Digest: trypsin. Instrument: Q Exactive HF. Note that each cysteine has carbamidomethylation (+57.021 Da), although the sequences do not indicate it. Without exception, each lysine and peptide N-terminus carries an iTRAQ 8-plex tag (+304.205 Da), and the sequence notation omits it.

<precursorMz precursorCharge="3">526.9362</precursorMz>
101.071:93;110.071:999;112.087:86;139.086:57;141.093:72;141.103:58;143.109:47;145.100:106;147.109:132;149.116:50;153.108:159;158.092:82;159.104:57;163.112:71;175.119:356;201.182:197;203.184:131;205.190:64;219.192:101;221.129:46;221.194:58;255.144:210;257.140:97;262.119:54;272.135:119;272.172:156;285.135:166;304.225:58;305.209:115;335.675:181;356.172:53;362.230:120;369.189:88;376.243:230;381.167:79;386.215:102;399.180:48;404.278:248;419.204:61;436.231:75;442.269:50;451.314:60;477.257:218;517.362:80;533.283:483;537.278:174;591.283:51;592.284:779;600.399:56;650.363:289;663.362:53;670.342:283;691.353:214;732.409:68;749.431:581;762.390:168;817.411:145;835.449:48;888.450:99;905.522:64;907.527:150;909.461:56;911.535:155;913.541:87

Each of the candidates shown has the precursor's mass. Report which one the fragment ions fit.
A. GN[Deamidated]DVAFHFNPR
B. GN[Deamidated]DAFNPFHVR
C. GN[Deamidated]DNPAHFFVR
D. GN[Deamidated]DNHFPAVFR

A. Matched b and y ions: 14 for A, 4 for B, 4 for C and 4 for D.

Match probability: 99%
Interpreted peaks:
imm. H	110.071
b3	592.284
y4	533.283
y1	175.119
y5	670.342
b2	477.257
b4	691.353
y2-NH3	255.144
y5++	335.675
b5	762.390
int FH	285.135
y2	272.172
y6	817.411
b1	362.230
y3	386.215
y7	888.450
int FH-CO	257.140
y3-NH3	369.189
imm. R-NH3	112.087
y1-NH3	158.092
b6	909.461
int FN	262.119
a4	663.362
int AFH	356.172
int HFN	399.180